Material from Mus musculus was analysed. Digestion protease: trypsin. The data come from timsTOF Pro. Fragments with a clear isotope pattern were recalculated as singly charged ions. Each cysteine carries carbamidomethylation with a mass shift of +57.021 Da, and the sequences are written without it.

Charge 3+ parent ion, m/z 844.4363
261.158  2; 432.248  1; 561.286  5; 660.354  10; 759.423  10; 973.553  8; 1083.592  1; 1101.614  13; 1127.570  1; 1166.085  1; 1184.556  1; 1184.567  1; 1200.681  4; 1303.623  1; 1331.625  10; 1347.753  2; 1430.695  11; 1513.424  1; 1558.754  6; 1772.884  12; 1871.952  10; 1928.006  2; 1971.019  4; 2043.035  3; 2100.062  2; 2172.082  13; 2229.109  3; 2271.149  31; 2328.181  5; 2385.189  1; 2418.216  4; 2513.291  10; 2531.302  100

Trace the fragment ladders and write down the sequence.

The precursor sits at m/z 844.4363 with charge 3+, so the neutral mass is 2530.287 Da.

Reading the y ions from the C-terminus, with water plus a proton (19.018) as the start:
y ion 432.248: +413.230 = a stretch of undetermined residues
y ion 561.286: +129.038 = E
y ion 660.354: +99.068 = V
y ion 759.423: +99.069 = V
y ion 973.553: +214.130 = a gap consistent with L/I + T
y ion 1101.614: +128.061 = Q
y ion 1200.681: +99.067 = V
y ion 1347.753: +147.072 = F
y ion 1928.006: +580.253 = a stretch of undetermined residues
y ion 2043.035: +115.029 = D
y ion 2172.082: +129.047 = E
y ion 2271.149: +99.067 = V
y ion 2418.216: +147.067 = F
Last y ion to whole peptide (MH+): 113.08 = L/I

b ions: N-terminus first, starting mass one proton (1.007):
b2 261.158: +260.151 = a gap consistent with F + L/I
b ion 1184.556: +923.398 = a stretch of undetermined residues
b ion 1331.625: +147.069 = F
b ion 1430.695: +99.070 = V
b ion 1558.754: +128.059 = Q
b ion 1772.884: +214.130 = a gap consistent with L/I + T
b ion 1871.952: +99.068 = V
b ion 1971.019: +99.067 = V
b ion 2100.062: +129.043 = E
b ion 2229.109: +129.047 = E
b ion 2328.181: +99.072 = V
b ion 2385.189: +57.008 = G
Delta mass, final b ion to full peptide (MH+ minus water): 128.09 = K

Partial sequence: LFVED{580.253}FVQ{214.130}VVEEVGK. L is written for L/I.

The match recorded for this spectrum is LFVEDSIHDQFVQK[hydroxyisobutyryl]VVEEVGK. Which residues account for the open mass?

SIHDQ weighs 580.261, for the gap of 580.253.
K[hydroxyisobutyryl] weighs 214.132, for the gap of 214.130.
Its calculated mass is 2530.296 Da, and the precursor gives 2530.287.

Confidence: 0.90
Fragment annotation:
261.158  b2+
432.248  y4+
561.286  y5+
660.354  y6+
759.423  y7+
973.553  y8+
1101.614  y9+
1127.570  y19-NH3++
1184.556  b10+
1200.681  y10+
1303.623  a11+
1331.625  b11+
1347.753  y11+
1430.695  b12+
1558.754  b13+
1772.884  b14+
1871.952  b15+
1928.006  y16+
1971.019  b16+
2043.035  y17+
2100.062  b17+
2172.082  y18+
2229.109  b18+
2271.149  y19+
2328.181  b19+
2385.189  b20+
2418.216  y20+
2531.302  precursor+